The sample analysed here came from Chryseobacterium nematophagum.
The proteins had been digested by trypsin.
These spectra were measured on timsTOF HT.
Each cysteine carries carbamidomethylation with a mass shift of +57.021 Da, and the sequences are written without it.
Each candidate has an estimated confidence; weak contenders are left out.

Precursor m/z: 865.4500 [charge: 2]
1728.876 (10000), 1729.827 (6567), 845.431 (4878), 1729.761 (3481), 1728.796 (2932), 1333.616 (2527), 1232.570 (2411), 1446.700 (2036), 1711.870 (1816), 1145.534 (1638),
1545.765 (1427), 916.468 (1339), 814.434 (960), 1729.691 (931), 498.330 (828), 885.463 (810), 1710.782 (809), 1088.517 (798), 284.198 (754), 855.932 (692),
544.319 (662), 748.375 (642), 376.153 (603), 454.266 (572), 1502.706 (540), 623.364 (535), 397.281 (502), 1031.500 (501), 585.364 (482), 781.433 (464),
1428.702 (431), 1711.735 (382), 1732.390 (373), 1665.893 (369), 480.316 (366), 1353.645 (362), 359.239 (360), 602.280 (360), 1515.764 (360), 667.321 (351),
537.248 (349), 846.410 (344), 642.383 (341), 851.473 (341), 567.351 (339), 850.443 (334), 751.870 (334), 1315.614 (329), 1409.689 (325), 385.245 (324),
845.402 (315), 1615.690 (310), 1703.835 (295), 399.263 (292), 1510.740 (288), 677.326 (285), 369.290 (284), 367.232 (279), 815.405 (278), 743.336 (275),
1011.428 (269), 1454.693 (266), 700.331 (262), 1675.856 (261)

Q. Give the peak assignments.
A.
m/z 284.198: b3
m/z 359.239: y3
m/z 385.245: internal AVLT
m/z 397.281: b4
m/z 480.316: b5-18
m/z 498.330: b5
m/z 544.319: y5
m/z 567.351: b6-18
m/z 585.364: b6
m/z 642.383: b7
m/z 667.321: y14^2
m/z 748.375: y7
m/z 781.433: y8-64
m/z 814.434: b9
m/z 845.431: y8
m/z 885.463: b10
m/z 916.468: y9
m/z 1031.500: y10
m/z 1088.517: y11
m/z 1145.534: y12
m/z 1232.570: y13
m/z 1315.614: y14-18
m/z 1333.616: y14
m/z 1353.645: b15-18
m/z 1428.702: y15-18
m/z 1446.700: y15
m/z 1545.765: y16

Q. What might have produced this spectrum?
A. IAVLTSGGDAPGM[Oxidation]NAALR
How sure: confident
Alternatives: none close